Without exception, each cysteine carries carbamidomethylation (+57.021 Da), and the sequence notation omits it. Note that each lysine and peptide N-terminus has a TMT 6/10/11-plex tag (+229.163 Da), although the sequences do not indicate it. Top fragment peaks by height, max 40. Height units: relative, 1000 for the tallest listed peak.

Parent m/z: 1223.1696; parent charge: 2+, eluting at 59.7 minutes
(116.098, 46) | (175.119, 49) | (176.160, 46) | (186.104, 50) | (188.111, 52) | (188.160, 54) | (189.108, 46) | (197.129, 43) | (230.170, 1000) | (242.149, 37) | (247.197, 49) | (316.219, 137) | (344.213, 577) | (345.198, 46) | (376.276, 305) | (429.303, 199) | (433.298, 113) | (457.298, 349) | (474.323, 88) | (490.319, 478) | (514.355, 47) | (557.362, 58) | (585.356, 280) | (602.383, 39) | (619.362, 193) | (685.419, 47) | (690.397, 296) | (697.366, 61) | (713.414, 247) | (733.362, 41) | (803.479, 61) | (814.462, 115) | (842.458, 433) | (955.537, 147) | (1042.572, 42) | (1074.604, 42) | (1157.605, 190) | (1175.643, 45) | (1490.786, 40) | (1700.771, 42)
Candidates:
1. NLQQEISDLTE[Methyl]QIAEGGK (probable)
Chemical formula: C99[13C]8H179N25[15N]2O37
Bonds covered: 16 of 17
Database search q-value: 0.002
Precursor neutral mass: 2444.325 Da
Order not shown by the fragments: E11-Q12
Explained peaks: {"230.170": "cleaved tag", "242.149": "int LQ", "316.219": "a1", "344.213": "b1", "376.276": "y1", "429.303": "a2", "433.298": "y2", "457.298": "b2", "490.319": "y3", "557.362": "a3", "585.356": "b3", "619.362": "y4", "685.419": "a4", "690.397": "y5", "713.414": "b4", "803.479": "y6", "814.462": "a5", "842.458": "b5", "955.537": "b6", "1042.572": "b7", "1074.604": "y8", "1157.605": "b8", "1175.643": "y9", "1490.786": "y12"}

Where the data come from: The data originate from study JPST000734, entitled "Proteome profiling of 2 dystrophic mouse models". Biological source: Mus musculus. Conditions of this sample: strain: C57BL/6 background; material: tibialis anterior muscle; health: mixed: healthy and Duchenne muscular dystrophy models; time: 80 weeks of age; multiplexed genotypes: wild type, mdx, mdx52 (3 mice each); fraction: IEF fraction 35. Proteolytic enzyme: trypsin. Instrument used: Q Exactive. Fragmentation used: HCD.